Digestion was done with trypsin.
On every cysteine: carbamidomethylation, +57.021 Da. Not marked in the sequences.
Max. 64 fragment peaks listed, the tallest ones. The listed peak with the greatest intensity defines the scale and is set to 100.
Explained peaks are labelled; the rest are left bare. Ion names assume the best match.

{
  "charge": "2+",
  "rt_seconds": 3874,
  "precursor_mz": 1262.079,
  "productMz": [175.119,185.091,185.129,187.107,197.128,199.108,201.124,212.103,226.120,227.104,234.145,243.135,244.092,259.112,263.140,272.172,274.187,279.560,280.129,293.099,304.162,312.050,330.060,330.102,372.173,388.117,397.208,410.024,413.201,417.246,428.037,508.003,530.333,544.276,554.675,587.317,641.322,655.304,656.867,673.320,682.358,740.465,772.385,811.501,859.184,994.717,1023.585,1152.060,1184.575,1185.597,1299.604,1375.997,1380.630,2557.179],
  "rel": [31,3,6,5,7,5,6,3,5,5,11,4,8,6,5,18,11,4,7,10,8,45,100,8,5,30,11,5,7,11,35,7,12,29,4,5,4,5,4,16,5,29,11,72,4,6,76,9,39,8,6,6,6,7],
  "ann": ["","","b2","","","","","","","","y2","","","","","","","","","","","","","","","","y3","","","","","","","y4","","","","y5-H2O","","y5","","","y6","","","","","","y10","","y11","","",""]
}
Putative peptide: ALIEEM(ox)ASAYEDPSEVVEFYSK
Posterior probability: 90%
Modifications: oxidation on M6; Formula: C112H167N23O41S; Bond coverage: 8 of 21; Order not fixed by the main ion series: A1-L2, I3-E11, P13-V16, S21-K22